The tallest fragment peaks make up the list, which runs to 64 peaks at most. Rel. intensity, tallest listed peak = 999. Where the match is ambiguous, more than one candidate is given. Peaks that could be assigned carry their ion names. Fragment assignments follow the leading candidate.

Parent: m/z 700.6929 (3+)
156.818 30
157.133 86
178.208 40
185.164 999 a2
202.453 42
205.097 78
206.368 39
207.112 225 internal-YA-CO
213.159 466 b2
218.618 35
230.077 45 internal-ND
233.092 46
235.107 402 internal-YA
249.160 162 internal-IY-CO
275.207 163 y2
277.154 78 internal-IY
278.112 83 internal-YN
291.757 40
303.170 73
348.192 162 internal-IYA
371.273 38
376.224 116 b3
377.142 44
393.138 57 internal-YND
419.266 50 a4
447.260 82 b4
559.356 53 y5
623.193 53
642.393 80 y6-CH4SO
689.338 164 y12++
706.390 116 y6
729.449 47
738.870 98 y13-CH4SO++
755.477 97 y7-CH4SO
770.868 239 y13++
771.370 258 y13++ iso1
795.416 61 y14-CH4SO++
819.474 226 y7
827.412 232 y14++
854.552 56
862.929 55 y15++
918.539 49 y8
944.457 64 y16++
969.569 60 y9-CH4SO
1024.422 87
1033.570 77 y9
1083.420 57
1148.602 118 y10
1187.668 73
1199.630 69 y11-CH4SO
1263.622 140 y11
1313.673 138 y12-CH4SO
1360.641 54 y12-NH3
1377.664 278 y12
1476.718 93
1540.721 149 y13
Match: VIYAIYNDDDVLM[Oxidation]NAVKK
Estimated probability: 99%
Close rivals: n/a
Mods: oxidation on M13
Elemental formula: C94H150N22O30S
Monoisotopic mass: 2099.0609 Da
Precursor error: -1.9 ppm
Share of listed intensity explained: 85%
Cleavages seen: 13 of 17
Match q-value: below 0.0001
Source protein: Quinol:cytochrome c oxidoreductase membrane protein (Fjoh_1637, A5FJF4)
Order not shown by the fragments: V1-I2, N14-V16

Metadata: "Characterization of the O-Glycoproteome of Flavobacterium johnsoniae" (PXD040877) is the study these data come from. The biological source of the sample is Flavobacterium johnsoniae UW101. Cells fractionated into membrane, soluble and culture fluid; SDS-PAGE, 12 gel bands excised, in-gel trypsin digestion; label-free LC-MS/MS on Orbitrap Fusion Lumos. Sample conditions: strain: UW101; extract: SDS-PAGE gel bands, trypsin digest. Proteolysis: trypsin. The instrument used was Orbitrap Fusion Lumos.